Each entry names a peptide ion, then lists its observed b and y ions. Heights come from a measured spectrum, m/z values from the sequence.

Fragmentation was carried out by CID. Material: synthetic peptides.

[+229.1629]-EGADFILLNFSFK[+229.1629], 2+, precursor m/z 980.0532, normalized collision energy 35
359.2128 | 6 (b1)
376.2757 | 39 (y1)
416.2343 | 9 (b2)
487.2714 | 17 (b3)
492.7894 | 1 (y6++)
523.3442 | 13 (y2)
602.2983 | 100 (b4)
605.8735 | 5 (y8++)
610.3762 | 12 (y3)
679.4077 | 5 (y9++)
736.9211 | 6 (y10++)
749.3668 | 33 (b5)
757.4446 | 60 (y4)
772.4398 | 6 (y11++)
800.9504 | 7 (y12++)
862.4508 | 74 (b6)
871.4875 | 37 (y5)
984.5716 | 6 (y6)
1088.6189 | 23 (b8)
1097.6556 | 32 (y7)
1202.6619 | 24 (b9)
1210.7397 | 15 (y8)
1349.7302 | 16 (b10)
1357.8081 | 66 (y9)
1436.7623 | 5 (b11)
1472.8351 | 16 (y10)
1543.8722 | 1 (y11)
1583.8307 | 7 (b12)
1600.8937 | 7 (y12)

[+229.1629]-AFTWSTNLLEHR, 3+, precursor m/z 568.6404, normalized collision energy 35
175.1190 | 5 (y1)
277.6559 | 4 (y4++)
301.2073 | 4 (b1)
312.1779 | 27 (y2)
334.1979 | 5 (y5++)
391.2194 | 7 (y6++)
441.2205 | 48 (y3)
448.2757 | 10 (b2)
485.2592 | 14 (y8++)
549.3234 | 100 (b3)
554.3045 | 94 (y4)
578.2989 | 2 (y9++)
628.8228 | 2 (y10++)
667.3886 | 26 (y5)
702.3569 | 1 (y11++)
735.4027 | 33 (b4)
765.4011 | 18 (b11++)
781.4315 | 25 (y6)
822.4348 | 18 (b5)
882.4792 | 9 (y7)
923.4824 | 9 (b6)
969.5112 | 8 (y8)
1037.5254 | 15 (b7)
1150.6094 | 3 (b8)

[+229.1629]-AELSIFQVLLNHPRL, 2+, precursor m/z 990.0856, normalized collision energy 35
288.2030 | 1 (y2)
301.2073 | 9 (b1)
385.2558 | 24 (y3)
430.2499 | 58 (b2)
522.3147 | 23 (y4)
543.3340 | 35 (b3)
618.8642 | 3 (y10++)
630.3660 | 64 (b4)
636.3576 | 32 (y5)
675.4062 | 4 (y11++)
718.9222 | 3 (y12++)
743.4501 | 52 (b5)
749.4417 | 45 (y6)
775.4643 | 12 (y13++)
797.9614 | 13 (b12++)
839.9856 | 3 (y14++)
846.4877 | 7 (b13++)
862.5258 | 59 (y7)
890.5185 | 38 (b6)
924.5383 | 73 (b14++)
961.5942 | 41 (y8)
1018.5771 | 56 (b7)
1089.6527 | 47 (y9)
1117.6455 | 59 (b8)
1230.7295 | 50 (b9)
1236.7212 | 100 (y10)
1343.8136 | 26 (b10)
1349.8052 | 32 (y11)
1436.8373 | 61 (y12)
1457.8566 | 27 (b11)
1549.9213 | 34 (y13)
1594.9154 | 22 (b12)
1678.9639 | 20 (y14)
1691.9683 | 2 (b13)

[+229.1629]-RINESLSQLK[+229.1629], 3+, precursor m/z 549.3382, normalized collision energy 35
193.6393 | 2 (b1++)
307.2028 | 9 (b3++)
352.7289 | 2 (y4++)
371.7241 | 33 (b4++)
376.2757 | 98 (y1)
386.2713 | 4 (b1)
415.2401 | 43 (b5++)
471.7821 | 38 (b6++)
489.3598 | 100 (y2)
499.3554 | 4 (b2)
515.2982 | 41 (b7++)
517.3082 | 2 (y7++)
579.3275 | 67 (b8++)
613.3983 | 5 (b3)
617.4184 | 35 (y3)
635.8694 | 51 (b9++)
704.4504 | 60 (y4)
742.4409 | 5 (b4)
817.5345 | 10 (y5)
829.4730 | 9 (b5)
904.5665 | 14 (y6)
942.5570 | 15 (b6)
1029.5890 | 7 (b7)
1033.6091 | 1 (y7)
1157.6476 | 5 (b8)
1270.7317 | 2 (b9)

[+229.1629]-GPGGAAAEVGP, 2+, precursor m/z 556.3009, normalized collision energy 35
173.0921 | 17 (y2)
272.1605 | 13 (y3)
401.2031 | 4 (y4)
441.2659 | 22 (b3)
472.2402 | 4 (y5)
498.2874 | 100 (b4)
543.2773 | 9 (y6)
569.3245 | 4 (b5)
640.3616 | 17 (b6)
671.3359 | 4 (y8)
711.3987 | 17 (b7)
840.4413 | 48 (b8)
939.5097 | 78 (b9)
996.5312 | 52 (b10)